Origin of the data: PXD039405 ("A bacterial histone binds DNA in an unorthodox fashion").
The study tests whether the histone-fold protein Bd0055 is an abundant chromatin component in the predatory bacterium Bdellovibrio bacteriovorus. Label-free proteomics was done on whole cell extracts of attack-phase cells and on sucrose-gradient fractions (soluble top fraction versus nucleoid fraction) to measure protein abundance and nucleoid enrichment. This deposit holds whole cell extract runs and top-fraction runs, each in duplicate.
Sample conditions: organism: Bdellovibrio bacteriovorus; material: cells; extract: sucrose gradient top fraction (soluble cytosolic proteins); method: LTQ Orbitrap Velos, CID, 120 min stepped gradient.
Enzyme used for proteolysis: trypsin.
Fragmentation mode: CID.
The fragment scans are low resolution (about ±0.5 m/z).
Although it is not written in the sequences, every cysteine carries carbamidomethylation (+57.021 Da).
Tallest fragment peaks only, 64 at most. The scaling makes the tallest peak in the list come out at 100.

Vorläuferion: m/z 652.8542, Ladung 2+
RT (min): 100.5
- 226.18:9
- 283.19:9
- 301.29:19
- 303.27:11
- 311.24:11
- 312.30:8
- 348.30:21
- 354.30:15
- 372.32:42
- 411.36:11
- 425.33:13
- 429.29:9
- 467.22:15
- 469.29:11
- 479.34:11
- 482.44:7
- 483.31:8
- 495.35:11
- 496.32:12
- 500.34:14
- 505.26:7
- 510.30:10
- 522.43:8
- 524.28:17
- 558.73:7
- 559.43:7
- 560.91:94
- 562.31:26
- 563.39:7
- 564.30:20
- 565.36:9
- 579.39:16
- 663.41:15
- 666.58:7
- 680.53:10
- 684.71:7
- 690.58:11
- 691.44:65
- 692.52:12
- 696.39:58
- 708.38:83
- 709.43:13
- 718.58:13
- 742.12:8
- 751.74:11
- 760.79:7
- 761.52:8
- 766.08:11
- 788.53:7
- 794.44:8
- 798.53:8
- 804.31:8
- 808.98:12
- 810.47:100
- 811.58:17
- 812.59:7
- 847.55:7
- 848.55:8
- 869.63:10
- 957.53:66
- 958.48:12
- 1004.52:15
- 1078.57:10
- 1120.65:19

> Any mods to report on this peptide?
No, none to report.

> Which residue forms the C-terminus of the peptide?
K = lysine.

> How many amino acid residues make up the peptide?
12 residues in total.

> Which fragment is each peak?
y2-18 226.18 | y3-18 283.19 | y3 301.29 | b3 348.30 | y4-18 354.30 | y4 372.32 | a4 467.22 | y9^2 479.34 | y5-18 482.44 | y5-17 483.31 | b4 495.35 | y5 500.34 | y10^2 560.91 | b6-17 691.44 | b6-17 iso1 692.52 | y7 696.39 | b6 708.38 | b6 iso1 709.43 | b7-17 788.53 | y8 810.47 | y8 iso1 811.58 | y9 957.53 | y9 iso1 958.48 | b9 1004.52 | y10 1120.65

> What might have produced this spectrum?
ALYFNVPQAGPK
Posterior probability: 99%

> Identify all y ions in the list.
y3, y4, y5, y7, y8, y9 and y10.

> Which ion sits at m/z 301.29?
m/z: 301.29 | Ion: y3 | Description: the last 3 residues (GPK), charge 1+

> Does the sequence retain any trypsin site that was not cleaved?
The peptide contains none.

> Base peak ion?
Ion y8 is the peak at m/z 810.47: the last 8 residues (NVPQAGPK), charge 1+.